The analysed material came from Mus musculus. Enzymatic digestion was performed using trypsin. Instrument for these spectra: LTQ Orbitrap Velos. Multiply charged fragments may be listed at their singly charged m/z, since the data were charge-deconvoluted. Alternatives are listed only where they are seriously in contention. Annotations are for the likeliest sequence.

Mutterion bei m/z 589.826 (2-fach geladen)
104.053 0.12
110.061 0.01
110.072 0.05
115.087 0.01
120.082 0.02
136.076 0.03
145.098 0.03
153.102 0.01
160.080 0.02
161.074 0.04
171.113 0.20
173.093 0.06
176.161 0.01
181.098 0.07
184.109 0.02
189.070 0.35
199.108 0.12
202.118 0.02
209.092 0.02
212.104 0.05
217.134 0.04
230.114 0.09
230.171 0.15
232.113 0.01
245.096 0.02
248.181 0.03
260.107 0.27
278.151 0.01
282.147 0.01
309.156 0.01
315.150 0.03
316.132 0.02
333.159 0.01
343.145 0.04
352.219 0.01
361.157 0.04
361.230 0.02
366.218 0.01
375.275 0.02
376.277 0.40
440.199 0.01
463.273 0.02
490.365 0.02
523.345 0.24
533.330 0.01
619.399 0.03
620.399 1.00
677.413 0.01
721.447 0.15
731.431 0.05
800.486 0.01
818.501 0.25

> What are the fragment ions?
620.399 [y3]; 376.277 [y1]; 189.070 [b2]; 260.107 [b3]; 818.501 [y5]; 523.345 [y2]; 171.113 [internal TP-CO]; 721.447 [y4]; 230.171 [intact tag]; 199.108 [internal TP]; 104.053 [immonium M]; 230.114 [internal GAT]; 181.098 [internal TP-H2O]; 173.093 [internal AT]; 212.104 [internal GAT-H2O]; 343.145 [b4-H2O]; 161.074 [a2]; 361.157 [b4]; 145.098 [internal AT-CO]; 361.230 [y4(2+)]; 120.082 [immonium F]; 352.219 [y4-H2O(2+)]; 333.159 [a4]; 440.199 [b5-H2O]; 232.113 [a3]; 800.486 [y5-H2O]

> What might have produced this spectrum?
MGATPTPFK(+229.16)
ID confidence: 99%

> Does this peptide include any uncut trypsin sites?
Zero.